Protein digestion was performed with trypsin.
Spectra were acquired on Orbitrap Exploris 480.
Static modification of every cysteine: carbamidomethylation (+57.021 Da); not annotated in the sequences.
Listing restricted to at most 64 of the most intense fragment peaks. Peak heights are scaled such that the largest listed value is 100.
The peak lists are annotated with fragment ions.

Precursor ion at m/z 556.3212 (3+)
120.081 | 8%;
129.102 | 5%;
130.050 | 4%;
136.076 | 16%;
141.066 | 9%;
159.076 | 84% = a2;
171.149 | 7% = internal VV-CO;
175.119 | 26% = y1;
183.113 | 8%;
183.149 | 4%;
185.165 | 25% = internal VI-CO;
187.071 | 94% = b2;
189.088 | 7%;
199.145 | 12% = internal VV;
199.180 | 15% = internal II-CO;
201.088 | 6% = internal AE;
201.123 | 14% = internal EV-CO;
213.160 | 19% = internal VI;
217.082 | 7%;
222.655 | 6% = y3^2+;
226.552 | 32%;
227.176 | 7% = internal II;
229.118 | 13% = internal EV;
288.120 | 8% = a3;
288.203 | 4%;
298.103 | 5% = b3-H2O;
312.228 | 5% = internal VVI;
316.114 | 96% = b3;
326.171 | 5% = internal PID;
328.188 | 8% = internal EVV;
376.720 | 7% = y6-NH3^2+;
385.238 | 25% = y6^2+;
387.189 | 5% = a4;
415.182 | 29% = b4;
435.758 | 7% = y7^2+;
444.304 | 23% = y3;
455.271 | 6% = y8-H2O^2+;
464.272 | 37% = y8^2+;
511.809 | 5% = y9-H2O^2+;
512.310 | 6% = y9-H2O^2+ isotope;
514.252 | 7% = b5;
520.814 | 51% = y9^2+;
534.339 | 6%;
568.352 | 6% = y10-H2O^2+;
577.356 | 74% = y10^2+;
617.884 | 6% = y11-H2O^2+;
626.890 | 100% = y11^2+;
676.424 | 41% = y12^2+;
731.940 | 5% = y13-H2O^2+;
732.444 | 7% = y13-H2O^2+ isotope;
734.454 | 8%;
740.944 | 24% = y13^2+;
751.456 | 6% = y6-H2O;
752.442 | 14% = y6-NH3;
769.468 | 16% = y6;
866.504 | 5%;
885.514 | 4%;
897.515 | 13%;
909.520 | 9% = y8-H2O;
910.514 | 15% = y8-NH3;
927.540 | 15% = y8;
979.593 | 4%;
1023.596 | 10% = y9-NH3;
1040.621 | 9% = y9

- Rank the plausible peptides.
  - DAEVVIIGTPIDLRR, almost certain, 99%

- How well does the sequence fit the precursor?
  The computed m/z is 556.3211; the error is therefore +0.2 ppm.